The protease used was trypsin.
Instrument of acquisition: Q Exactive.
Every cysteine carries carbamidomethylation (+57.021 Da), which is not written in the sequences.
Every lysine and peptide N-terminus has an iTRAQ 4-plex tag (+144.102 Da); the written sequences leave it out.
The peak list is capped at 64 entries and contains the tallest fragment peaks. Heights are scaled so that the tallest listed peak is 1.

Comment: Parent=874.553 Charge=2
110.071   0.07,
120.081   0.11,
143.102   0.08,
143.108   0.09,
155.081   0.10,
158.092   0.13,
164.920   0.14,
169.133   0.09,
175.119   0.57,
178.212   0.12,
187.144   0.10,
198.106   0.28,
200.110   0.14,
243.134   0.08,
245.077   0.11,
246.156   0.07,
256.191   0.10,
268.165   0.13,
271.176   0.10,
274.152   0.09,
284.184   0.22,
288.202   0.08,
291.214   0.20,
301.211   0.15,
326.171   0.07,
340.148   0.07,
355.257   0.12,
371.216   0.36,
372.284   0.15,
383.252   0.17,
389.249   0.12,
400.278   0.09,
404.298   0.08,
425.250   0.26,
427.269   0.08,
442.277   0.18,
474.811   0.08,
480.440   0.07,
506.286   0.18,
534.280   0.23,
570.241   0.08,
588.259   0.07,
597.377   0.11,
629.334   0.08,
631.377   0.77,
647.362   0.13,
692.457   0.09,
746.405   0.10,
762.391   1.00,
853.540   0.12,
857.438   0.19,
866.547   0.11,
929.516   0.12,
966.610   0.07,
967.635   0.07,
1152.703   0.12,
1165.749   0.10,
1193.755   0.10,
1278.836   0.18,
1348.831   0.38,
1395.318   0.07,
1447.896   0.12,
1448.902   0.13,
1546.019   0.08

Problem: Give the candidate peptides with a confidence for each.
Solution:
* RVPVLGSLLNLPGIR: confident

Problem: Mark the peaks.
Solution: y1 (175.119), y13 (1348.831), y4-NH3 (425.250), y4 (442.277), b2-NH3 (383.252), b1 (301.211), a2 (372.284), y14+i (1448.902), y1-NH3 (158.092), internal LPG (268.165), y14 (1447.896), y11 (1152.703), b7 (853.540), b10^2 (597.377), y2-NH3 (271.176), a10 (1165.749), b10 (1193.755), b5-NH3 (692.457), b2 (400.278), y2 (288.202), b8-H2O^2 (474.811), b7^2 (427.269), b8 (966.610)

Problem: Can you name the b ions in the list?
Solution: b1, b2, b7, b8 and b10.

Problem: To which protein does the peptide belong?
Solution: Vesicle transport protein GOT1B (Golt1b, Q9CR60), residues 111 to 125.

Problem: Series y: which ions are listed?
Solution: y1, y2, y4, y11, y13 and y14.

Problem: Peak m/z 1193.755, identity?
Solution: The signal at m/z 1193.755 is annotated b10: the first 10 residues (RVPVLGSLLN), charge 1+.